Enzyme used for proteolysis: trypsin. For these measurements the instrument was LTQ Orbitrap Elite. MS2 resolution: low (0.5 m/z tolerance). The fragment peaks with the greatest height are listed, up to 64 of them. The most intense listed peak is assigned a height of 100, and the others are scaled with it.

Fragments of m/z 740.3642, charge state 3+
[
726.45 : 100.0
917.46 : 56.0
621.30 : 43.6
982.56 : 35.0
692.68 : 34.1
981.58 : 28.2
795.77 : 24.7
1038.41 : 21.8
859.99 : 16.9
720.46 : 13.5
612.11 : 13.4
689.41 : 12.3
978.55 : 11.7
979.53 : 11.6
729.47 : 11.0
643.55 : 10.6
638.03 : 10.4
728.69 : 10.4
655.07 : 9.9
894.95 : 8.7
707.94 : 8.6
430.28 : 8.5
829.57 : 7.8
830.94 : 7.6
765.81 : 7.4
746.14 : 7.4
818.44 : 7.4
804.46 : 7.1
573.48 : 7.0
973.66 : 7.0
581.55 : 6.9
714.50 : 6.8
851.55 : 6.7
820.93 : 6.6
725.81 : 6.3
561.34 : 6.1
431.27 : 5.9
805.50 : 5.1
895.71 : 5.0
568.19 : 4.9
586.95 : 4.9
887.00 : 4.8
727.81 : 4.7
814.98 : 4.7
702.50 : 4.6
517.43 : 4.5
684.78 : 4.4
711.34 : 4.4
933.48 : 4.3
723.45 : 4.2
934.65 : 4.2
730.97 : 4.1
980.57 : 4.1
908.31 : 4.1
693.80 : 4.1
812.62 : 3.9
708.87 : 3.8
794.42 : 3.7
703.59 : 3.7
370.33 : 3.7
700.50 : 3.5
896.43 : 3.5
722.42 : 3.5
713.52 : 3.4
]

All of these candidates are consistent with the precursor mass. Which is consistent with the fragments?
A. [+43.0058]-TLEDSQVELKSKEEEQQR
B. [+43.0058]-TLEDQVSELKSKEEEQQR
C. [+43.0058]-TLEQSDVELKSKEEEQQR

Pick B, [+43.0058]-TLEDQVSELKSKEEEQQR.

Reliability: 85%
Peak annotations: 638.03 -> y10++; 655.07 -> y16+++; 689.41 -> y5; 692.68 -> y17+++ or b12-H2O++; 702.50 -> y11++; 711.34 -> b6-H2O; 729.47 -> b6; 795.77 -> y13++; 818.44 -> y6; 894.95 -> b15++; 981.58 -> y16++; 1038.41 -> y17++